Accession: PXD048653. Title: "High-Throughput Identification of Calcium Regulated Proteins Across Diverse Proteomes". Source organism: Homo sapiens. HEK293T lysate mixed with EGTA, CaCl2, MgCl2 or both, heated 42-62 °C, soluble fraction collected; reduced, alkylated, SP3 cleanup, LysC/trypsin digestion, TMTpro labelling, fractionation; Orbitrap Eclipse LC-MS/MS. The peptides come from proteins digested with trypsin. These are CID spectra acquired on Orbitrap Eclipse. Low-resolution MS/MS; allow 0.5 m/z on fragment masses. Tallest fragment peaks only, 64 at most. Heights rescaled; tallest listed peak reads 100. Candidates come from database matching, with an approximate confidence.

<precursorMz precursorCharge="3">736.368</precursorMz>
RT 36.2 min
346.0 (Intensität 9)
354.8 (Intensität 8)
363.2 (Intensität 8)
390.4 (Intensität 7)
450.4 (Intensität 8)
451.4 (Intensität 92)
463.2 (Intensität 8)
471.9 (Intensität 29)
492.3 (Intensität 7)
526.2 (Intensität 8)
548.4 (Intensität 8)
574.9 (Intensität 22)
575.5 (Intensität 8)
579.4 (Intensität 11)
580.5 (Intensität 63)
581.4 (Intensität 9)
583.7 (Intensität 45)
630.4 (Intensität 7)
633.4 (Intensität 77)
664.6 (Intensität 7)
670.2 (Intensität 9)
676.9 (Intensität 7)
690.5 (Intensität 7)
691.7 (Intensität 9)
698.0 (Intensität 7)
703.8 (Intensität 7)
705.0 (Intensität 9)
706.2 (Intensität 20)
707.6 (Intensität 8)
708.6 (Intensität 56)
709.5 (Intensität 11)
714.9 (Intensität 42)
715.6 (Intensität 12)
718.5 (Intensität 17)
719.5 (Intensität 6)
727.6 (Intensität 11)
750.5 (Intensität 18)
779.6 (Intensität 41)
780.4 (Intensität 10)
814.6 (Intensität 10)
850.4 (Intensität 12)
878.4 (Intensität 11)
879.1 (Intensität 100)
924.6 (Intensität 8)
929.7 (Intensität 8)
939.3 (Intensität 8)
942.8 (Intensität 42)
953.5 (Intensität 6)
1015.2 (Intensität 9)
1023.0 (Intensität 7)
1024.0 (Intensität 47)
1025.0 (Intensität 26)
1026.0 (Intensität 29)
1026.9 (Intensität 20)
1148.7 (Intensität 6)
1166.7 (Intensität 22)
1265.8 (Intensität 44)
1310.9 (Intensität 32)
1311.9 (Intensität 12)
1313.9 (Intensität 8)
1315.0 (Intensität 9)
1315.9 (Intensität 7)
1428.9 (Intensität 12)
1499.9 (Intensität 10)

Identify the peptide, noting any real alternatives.
(+304.21)-MNGDQNSDVYAQEK(+304.21)
Match probability: 0.99

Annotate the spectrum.
879.1 = b13²⁺, 451.4 = y1, 633.4 = b9²⁺, 580.5 = y2, 708.6 = y3, 583.7 = b8²⁺, 1265.8 = b9, 942.8 = y5, 714.9 = b10²⁺, 779.6 = y4, 471.9 = y5²⁺, 1166.7 = b8, 574.9 = b8-H2O²⁺, 706.2 = b10-H2O²⁺, 750.5 = b11²⁺, 1428.9 = b10, 850.4 = b5, 709.5 = y3 isotope, 814.6 = b12²⁺, 1499.9 = b11, 581.4 = y2 isotope, 924.6 = y5-H2O, 354.8 = y3²⁺, 526.2 = b7²⁺, 390.4 = y4²⁺, 690.5 = y3-H2O, 1148.7 = b8-H2O

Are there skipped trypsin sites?
No missed cleavages.